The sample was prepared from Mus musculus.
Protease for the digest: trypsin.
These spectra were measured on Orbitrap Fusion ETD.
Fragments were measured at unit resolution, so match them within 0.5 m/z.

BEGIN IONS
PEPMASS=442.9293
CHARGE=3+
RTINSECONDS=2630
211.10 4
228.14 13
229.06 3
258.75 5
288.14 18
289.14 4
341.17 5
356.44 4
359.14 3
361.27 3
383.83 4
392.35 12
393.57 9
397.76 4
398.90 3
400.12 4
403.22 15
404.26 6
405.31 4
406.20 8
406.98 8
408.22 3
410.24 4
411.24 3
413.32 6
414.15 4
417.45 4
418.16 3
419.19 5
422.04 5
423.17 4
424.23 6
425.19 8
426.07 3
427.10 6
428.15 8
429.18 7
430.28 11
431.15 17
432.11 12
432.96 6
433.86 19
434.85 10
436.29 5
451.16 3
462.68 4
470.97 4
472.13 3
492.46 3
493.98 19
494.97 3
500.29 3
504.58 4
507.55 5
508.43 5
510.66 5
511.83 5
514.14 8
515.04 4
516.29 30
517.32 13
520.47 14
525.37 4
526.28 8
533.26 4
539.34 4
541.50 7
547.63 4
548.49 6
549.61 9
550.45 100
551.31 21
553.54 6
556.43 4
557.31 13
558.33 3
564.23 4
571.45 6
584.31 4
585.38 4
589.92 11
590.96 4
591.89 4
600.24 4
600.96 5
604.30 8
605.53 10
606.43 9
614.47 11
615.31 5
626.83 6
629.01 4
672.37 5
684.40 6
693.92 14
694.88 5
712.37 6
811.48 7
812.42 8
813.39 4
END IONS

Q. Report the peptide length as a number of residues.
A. 12 residues long.

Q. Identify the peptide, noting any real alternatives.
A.
  VQLGKDAVLDLR, probability 99%

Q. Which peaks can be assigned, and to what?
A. 288.14: y2, 403.22: y3, 516.29: y4, 493.98: y9++, 550.45: y10++, 614.47: y11++, 228.14: b2, 341.17: b3, 526.28: b5, 712.37: b7, 811.48: b8, 520.47: b10++, 392.35: y7-H2O++, 605.53: y11-H2O++, 517.32: y4 M+1

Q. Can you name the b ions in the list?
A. b2, b3, b5, b7, b8 and b10.

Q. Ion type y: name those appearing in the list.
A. y2, y3, y4, y9, y10 and y11.

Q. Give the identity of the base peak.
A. The ion y10++ accounts for m/z 550.45: the last 10 residues (LGKDAVLDLR), charge 2+.